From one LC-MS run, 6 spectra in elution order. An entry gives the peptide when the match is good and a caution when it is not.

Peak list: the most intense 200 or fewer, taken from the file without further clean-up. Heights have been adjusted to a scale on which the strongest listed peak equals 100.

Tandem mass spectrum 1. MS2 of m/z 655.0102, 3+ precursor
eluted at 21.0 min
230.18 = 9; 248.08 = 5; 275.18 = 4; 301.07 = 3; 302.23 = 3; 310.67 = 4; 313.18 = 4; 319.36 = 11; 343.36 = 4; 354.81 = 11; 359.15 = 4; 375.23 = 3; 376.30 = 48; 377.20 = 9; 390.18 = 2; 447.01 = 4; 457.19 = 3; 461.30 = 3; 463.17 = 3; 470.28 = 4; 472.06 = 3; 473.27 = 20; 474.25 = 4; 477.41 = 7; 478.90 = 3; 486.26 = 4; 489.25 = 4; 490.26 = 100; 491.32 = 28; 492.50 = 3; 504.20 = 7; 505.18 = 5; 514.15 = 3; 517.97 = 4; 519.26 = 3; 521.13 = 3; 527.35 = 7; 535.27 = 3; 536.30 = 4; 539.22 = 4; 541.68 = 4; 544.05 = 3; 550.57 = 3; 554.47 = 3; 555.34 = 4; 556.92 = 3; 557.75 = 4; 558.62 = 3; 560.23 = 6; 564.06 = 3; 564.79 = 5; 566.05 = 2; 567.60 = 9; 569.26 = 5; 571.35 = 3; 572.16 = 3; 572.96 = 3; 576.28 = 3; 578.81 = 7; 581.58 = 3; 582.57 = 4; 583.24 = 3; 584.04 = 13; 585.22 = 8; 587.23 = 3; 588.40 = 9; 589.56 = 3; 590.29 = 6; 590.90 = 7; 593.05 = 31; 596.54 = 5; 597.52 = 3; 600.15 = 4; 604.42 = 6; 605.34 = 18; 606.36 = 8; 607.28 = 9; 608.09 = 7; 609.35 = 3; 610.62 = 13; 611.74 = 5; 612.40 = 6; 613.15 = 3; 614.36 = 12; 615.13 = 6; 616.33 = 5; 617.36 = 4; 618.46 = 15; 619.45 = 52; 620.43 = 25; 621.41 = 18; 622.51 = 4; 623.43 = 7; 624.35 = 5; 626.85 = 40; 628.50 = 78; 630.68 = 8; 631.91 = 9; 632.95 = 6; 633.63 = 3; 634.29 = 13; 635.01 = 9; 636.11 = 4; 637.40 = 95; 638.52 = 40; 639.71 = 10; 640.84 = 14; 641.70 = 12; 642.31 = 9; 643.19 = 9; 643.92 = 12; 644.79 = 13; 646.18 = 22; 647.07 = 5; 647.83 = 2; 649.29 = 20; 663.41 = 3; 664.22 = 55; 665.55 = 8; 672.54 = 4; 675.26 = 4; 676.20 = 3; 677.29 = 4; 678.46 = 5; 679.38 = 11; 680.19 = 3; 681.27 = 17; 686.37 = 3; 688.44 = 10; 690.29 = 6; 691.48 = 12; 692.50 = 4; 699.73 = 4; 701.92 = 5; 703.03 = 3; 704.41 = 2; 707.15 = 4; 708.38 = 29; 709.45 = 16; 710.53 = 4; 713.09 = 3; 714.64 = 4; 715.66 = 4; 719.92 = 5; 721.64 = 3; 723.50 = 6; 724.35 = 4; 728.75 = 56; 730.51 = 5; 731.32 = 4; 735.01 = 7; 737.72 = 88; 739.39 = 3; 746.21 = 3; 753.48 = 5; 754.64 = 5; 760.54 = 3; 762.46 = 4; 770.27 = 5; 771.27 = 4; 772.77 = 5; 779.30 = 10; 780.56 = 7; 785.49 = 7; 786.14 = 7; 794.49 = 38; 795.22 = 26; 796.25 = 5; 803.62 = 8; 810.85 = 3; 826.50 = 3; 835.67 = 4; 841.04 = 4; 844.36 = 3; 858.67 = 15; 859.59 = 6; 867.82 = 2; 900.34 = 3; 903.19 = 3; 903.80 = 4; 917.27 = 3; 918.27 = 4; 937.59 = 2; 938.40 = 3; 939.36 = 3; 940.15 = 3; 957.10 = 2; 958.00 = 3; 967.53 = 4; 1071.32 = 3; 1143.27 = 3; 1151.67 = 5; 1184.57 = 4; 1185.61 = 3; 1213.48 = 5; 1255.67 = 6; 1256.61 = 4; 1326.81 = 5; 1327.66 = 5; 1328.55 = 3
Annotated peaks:
376.30	y1
490.26	y2
637.40	y3
319.36	y3++
708.38	y4
354.81	y4++
642.31	b5
1184.57	b10
593.05	b10++
1255.67	b11
628.50	b11++
664.22	b12++
737.72	b13++
794.49	b14++
473.27	y2-NH3
691.48	y4-NH3
588.40	y9-H2O++
584.04	b10-H2O++
614.36	a5
619.45	y3-H2O or b11-H2O++
779.30	y5 or y12++
649.29	precursor-H2O+++
377.20	y1 isotope
474.25	y2-NH3 isotope
491.32	y2 isotope
638.52	y3 isotope
692.50	y4-NH3 isotope
709.45	y4 isotope
1185.61	b10 isotope
1256.61	b11 isotope
Top hit: FEEHVQSVDIAAFNK[+229.1629] [0.99]
PTMs: a TMT 6/10/11-plex tag on K15
Protein match: Elongation factor 1-delta (EEF1D, P29692)
Residues: 266-280
Residues the ladder does not order: F1-V5, Q6-I10

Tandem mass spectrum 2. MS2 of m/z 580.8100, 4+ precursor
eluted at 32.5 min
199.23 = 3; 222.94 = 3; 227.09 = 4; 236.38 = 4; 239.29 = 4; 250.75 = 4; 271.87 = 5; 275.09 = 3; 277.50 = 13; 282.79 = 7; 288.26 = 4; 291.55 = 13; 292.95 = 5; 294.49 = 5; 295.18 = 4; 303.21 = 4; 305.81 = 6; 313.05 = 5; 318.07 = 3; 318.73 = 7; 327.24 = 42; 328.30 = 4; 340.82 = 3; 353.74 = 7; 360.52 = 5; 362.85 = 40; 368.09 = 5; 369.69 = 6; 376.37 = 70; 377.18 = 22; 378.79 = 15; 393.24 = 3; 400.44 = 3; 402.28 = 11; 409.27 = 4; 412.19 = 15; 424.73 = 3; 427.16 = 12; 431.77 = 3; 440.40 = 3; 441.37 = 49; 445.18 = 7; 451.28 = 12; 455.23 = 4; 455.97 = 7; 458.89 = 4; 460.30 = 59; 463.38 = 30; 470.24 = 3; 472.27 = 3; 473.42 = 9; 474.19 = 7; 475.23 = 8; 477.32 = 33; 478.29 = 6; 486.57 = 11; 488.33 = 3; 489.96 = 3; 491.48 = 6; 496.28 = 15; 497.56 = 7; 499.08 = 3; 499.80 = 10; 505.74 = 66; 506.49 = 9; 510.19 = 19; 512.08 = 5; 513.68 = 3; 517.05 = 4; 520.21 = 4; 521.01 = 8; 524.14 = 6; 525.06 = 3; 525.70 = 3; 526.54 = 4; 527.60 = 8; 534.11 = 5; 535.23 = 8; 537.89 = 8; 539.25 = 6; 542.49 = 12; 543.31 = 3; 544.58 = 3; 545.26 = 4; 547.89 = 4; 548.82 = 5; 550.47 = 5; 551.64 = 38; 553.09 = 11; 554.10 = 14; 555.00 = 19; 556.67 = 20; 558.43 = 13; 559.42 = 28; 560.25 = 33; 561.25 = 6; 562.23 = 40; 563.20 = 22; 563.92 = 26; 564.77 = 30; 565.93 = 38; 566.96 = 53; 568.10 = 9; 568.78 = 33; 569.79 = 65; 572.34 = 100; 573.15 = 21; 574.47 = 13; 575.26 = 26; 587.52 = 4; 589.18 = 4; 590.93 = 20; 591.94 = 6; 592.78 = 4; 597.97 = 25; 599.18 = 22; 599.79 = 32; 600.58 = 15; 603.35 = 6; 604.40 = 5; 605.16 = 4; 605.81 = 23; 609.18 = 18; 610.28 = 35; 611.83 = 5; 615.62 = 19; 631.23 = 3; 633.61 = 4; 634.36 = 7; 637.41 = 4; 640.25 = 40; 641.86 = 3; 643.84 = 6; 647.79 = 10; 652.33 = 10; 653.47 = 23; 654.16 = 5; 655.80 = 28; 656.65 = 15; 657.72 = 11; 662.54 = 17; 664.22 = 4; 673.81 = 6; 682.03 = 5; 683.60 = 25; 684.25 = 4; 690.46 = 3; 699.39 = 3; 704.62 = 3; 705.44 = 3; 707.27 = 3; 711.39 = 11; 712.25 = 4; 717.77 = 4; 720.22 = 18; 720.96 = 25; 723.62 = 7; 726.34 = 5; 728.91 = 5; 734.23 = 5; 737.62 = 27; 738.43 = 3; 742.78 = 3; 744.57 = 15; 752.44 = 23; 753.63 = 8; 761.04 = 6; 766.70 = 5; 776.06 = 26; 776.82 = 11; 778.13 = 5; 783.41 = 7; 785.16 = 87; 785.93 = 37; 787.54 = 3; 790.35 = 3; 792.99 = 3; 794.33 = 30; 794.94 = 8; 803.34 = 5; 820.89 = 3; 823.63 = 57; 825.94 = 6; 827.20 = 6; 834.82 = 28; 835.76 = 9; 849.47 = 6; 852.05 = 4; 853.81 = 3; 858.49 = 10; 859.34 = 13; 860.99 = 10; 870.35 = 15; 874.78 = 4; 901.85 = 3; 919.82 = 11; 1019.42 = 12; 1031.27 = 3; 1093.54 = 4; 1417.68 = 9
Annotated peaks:
376.37	y1
477.32	y2
563.92	y7++
599.79	y8++
655.80	y9++
785.16	y11++
834.82	y12++
870.35	y13++
653.47	b4
327.24	b4++
752.44	b5
441.37	b6++
505.74	b7++
562.23	b8++
597.97	b9++
737.62	b11++
794.33	b12++
858.49	b13++
377.18	y1 isotope
478.29	y2 isotope
753.63	b5 isotope
Top hit: [+229.1629]-HSQAVEELAEQLEQTK[+229.1629] plus a sodium ion in place of a proton (+21.982 Da), site not determined [0.90]
Protein match: Myosin-9 (MYH9, P35579)
Residues: 1194-1209

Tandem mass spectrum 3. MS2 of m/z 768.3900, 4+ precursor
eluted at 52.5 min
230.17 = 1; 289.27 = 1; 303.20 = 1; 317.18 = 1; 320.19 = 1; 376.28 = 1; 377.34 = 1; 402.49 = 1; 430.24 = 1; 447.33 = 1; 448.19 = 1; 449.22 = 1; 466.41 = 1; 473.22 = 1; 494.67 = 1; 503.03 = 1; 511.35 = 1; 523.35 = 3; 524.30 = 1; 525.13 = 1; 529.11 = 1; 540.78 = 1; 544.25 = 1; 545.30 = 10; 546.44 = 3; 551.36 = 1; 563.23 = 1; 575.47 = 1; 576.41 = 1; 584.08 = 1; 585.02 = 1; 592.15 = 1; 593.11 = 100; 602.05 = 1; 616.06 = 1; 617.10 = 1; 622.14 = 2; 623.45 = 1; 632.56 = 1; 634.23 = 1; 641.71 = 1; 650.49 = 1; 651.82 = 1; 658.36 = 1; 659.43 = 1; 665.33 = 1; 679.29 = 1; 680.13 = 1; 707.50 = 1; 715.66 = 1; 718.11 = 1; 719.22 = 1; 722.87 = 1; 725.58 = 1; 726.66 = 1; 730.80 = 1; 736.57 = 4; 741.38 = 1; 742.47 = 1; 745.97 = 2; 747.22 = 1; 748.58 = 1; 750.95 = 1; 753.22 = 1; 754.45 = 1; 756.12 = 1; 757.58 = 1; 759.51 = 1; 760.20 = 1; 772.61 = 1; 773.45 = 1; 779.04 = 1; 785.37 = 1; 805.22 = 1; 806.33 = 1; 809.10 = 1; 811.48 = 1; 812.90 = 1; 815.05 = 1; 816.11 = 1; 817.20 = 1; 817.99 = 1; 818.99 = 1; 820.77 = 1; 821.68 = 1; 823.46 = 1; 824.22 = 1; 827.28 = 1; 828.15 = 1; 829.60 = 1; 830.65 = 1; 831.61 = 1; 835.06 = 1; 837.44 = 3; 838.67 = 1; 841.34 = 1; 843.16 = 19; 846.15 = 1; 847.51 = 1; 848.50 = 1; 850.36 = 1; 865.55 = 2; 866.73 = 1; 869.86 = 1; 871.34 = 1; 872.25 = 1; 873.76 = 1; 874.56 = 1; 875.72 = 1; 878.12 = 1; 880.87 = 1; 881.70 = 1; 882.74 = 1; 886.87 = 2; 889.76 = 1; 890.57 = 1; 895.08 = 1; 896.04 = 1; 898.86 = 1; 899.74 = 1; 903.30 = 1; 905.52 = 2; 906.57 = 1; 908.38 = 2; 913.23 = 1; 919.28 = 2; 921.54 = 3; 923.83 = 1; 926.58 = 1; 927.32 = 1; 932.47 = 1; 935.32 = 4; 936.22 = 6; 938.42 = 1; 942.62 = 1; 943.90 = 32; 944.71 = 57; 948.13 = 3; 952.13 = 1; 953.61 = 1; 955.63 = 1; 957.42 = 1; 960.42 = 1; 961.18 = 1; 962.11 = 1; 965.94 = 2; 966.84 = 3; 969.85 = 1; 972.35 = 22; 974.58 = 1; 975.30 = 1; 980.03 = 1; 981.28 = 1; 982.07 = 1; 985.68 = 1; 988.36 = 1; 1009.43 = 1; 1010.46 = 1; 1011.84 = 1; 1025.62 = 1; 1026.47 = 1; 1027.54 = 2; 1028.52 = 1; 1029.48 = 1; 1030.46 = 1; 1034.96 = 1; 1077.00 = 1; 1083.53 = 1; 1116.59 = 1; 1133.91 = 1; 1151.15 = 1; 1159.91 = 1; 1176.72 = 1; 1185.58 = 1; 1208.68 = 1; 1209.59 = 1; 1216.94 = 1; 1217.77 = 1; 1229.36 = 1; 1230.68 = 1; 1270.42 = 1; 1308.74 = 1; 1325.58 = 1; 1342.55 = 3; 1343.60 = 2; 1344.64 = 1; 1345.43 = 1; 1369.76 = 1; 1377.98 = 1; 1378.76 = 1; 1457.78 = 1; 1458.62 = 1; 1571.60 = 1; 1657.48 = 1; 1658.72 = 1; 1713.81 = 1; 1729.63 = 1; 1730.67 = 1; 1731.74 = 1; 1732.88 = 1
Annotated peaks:
523.35	y2
736.57	y4
865.55	y5
593.11	y7++
843.16	y18+++
545.30	b3
886.87	b13++
943.90	b14++
524.30	y2 isotope
546.44	b3 isotope
866.73	y5 isotope
Top hit: [+229.1629]-SLDLFNC[+57.0215]EVTNLNDYRENVFK[+229.1629] with a sodium ion in place of a proton (+21.982 Da); the site is not settled [0.40]

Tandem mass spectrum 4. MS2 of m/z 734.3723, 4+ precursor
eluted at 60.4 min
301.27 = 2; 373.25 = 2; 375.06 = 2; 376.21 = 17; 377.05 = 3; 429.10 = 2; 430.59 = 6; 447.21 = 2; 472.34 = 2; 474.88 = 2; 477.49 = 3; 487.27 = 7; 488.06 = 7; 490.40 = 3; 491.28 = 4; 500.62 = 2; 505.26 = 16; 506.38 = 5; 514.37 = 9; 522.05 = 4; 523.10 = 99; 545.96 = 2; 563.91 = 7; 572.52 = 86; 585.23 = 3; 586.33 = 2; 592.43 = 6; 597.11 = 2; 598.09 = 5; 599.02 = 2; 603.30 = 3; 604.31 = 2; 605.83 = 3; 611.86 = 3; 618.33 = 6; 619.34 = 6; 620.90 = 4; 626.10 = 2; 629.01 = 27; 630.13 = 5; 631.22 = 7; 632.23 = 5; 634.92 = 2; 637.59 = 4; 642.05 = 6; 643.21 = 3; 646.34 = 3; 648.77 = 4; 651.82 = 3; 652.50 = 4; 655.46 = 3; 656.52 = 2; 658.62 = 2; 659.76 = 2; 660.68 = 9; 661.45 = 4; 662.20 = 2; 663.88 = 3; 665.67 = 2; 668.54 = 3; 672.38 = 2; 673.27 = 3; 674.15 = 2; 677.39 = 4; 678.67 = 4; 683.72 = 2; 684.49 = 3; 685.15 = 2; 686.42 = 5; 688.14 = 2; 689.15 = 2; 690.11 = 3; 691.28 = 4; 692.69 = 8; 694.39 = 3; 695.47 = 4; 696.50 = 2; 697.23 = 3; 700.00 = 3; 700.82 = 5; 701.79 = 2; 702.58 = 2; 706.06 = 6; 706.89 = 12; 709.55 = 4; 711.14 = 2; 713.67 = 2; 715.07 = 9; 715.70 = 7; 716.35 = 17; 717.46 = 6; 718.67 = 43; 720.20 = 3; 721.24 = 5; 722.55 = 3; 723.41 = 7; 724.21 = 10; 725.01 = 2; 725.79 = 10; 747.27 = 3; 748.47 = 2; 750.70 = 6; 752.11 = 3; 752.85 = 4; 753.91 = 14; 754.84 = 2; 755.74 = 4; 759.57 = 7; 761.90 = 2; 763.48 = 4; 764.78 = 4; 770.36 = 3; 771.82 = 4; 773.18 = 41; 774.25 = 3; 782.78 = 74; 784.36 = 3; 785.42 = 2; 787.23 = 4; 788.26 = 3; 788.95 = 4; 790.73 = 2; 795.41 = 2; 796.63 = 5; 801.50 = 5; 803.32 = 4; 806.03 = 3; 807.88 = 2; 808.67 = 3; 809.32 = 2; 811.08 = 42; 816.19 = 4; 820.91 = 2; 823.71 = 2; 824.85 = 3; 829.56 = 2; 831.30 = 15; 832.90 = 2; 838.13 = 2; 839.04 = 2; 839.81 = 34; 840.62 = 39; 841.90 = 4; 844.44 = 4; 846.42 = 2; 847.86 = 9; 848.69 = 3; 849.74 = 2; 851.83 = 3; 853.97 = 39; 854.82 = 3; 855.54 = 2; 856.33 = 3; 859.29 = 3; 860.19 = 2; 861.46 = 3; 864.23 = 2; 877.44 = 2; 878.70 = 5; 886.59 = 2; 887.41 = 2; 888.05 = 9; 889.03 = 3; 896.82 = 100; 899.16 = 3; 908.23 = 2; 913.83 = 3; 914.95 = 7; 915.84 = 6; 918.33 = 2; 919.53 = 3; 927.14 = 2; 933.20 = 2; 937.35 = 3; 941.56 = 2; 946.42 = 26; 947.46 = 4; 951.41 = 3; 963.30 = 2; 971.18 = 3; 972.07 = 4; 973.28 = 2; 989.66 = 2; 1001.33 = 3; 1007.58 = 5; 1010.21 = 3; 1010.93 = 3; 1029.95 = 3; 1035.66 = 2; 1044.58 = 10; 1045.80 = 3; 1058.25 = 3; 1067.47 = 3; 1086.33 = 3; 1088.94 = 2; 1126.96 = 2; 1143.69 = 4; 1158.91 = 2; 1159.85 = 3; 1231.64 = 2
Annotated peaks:
376.21	y1
716.35	y5
660.68	y10++
718.67	y11++
753.91	y12++
782.78	y13++
839.81	y14++
896.82	y15++
946.42	y16++
487.27	b3
1044.58	b9
572.52	b10++
629.01	b11++
715.07	b13++
888.05	b16++
377.05	y1 isotope
717.46	y5 isotope
Top hit: [+229.1629]-AEGSDVANAVLDGADC[+57.0215]IMLSGET[-18.0106]AK[+229.1629] [0.45] / [+229.1629]-AEGSDVANAVLDGADC[+57.0215]IMLS[-18.0106]GETAK[+229.1629] [0.20] / [+229.1629]-AEGSDVANAVLDGADC[+57.0215]IMLSGE[-18.0106]TAK[+229.1629] [0.15]

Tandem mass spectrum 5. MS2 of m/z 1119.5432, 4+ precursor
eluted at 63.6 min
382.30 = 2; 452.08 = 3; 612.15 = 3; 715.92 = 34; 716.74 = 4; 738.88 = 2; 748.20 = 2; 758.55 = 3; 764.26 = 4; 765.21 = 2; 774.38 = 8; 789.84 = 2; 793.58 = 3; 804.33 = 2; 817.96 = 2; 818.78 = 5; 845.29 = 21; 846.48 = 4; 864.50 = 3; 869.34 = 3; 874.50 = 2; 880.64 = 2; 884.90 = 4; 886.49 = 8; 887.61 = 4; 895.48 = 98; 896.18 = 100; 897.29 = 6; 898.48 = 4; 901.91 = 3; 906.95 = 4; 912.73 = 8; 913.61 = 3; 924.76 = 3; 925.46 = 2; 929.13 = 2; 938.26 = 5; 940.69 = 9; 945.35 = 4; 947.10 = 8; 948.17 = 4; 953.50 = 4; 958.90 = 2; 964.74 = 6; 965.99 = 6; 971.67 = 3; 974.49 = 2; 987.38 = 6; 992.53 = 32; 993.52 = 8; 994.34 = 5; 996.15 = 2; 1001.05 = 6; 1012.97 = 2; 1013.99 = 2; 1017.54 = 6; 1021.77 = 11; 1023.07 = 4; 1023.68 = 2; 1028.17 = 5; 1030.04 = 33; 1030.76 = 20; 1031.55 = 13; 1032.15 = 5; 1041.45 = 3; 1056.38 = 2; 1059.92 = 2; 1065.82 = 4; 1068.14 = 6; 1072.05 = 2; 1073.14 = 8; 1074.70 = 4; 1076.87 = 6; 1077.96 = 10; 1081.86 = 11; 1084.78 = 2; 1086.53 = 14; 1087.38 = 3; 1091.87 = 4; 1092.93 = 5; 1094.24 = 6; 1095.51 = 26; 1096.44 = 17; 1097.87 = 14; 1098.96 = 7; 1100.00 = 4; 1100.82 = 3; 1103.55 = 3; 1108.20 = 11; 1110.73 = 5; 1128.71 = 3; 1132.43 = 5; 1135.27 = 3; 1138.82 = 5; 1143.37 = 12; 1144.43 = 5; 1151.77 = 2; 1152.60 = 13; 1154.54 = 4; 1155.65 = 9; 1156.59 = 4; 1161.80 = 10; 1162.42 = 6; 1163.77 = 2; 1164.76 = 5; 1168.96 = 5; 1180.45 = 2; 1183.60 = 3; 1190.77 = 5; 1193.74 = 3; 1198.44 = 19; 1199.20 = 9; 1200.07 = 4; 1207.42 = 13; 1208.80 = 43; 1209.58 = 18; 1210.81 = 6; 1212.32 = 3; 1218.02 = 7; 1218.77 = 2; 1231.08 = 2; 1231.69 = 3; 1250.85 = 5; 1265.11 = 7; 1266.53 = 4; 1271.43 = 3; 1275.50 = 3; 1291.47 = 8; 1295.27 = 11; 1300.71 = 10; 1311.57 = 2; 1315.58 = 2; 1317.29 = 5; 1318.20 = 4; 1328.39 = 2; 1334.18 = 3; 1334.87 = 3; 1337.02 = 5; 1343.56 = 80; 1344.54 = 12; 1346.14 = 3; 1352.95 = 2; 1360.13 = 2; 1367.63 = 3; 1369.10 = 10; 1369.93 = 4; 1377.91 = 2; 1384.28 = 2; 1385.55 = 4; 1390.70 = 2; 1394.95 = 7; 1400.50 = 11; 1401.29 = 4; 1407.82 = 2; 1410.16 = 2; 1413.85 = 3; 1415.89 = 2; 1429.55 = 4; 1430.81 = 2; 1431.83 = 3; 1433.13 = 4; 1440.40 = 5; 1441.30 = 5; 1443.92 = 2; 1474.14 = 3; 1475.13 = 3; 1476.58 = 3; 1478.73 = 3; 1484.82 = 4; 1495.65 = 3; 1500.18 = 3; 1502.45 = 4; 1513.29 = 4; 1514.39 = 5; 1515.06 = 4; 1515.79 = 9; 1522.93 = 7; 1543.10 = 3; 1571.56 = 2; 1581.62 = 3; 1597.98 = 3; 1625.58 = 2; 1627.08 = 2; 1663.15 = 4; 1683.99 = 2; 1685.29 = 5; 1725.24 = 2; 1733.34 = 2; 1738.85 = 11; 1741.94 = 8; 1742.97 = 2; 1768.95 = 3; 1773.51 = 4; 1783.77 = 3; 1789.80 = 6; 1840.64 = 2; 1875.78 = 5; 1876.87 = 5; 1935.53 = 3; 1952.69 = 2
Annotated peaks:
1430.81	y13
715.92	y13++
1789.80	y16
895.48	y16++
1030.04	y19++
1143.37	y21++
1207.42	y22++
1369.10	y24++
1161.80	y30+++
774.38	b6
845.29	b7
992.53	b8
1738.85	b14
1095.51	b17++
1208.80	b19++
1343.56	b22++
1400.50	b36+++
1077.96	y20-H2O++ or y20-NH3++
1198.44	y22-H2O++ or y22-NH3++
846.48	b7 isotope
993.52	b8 isotope
Top hit: [+229.1629]-SNTGGQAFPQC[+57.0215]VFDHWQILPGDPFDNSSRPSQVVAETR as its M+1 isotope [0.80] / [+229.1629]-SNTGGQAFPQC[+57.0215]VFDHWQ[+0.9840]ILPGDPFDNSSRPSQVVAETR [0.05]
Protein match: Elongation factor 2 (EEF2, P13639)
Residues: 802-839

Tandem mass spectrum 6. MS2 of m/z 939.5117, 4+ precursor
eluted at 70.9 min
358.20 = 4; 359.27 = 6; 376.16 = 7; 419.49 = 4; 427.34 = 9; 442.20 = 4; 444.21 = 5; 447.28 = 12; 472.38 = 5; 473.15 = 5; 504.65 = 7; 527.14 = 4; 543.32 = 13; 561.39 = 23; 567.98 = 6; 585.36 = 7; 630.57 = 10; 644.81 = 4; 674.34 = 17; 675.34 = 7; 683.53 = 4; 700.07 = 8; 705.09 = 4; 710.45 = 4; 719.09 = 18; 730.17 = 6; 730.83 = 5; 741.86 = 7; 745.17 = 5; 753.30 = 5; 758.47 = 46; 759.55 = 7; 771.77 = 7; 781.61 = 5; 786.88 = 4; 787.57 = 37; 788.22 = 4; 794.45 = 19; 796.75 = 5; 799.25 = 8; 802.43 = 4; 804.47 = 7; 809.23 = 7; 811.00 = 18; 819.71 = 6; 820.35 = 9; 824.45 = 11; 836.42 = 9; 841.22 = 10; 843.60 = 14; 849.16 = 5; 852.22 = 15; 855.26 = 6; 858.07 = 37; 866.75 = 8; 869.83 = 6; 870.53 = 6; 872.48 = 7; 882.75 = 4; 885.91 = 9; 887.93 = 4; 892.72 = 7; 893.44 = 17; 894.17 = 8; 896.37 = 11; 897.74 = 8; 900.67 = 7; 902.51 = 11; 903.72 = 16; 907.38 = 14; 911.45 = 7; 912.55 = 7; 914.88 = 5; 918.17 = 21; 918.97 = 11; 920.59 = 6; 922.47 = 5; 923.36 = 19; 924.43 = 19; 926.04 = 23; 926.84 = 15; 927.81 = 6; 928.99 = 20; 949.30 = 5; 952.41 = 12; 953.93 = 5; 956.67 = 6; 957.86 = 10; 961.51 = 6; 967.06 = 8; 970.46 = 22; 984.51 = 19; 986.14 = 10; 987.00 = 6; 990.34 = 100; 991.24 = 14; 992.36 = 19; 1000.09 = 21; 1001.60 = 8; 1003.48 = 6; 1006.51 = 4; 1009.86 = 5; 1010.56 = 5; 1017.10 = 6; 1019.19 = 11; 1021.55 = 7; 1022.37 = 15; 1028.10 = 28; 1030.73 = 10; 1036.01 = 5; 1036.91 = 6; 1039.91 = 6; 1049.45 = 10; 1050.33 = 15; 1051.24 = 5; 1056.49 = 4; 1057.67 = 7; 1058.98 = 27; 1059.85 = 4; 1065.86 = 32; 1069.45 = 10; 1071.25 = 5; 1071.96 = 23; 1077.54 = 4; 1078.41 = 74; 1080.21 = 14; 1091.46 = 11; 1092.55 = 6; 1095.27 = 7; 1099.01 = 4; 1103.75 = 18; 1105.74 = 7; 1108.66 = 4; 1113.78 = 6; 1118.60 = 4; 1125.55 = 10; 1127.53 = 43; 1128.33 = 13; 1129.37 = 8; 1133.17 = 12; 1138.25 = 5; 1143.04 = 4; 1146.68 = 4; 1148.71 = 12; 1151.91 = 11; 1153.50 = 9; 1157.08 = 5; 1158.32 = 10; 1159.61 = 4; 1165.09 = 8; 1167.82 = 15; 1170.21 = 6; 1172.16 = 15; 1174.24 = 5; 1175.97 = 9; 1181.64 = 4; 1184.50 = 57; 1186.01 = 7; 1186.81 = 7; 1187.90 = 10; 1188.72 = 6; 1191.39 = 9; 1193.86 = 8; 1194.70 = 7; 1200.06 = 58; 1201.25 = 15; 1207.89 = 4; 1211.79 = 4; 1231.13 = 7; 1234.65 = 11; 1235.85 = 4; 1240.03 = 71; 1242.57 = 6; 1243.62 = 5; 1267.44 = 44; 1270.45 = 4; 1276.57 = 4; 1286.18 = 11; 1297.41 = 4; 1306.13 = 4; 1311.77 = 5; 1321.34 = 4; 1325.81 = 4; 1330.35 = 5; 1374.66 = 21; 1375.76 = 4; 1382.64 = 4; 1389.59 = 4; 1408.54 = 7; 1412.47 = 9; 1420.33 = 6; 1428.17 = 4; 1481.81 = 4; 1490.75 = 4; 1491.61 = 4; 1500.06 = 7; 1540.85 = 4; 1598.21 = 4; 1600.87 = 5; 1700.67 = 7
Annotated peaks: -
Top hit: not identified

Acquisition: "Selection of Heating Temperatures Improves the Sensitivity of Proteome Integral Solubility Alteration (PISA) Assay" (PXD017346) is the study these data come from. The specimen is from Homo sapiens. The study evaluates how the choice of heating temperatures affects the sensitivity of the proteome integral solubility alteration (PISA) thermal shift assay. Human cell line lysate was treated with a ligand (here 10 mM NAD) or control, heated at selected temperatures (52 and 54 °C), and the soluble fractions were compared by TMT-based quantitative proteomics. Recorded for this sample: material: cell line lysate. Digestion: trypsin. Acquisition details: instrument Orbitrap Fusion, fragmentation CID. Expect fragment mass errors of up to 0.5 m/z.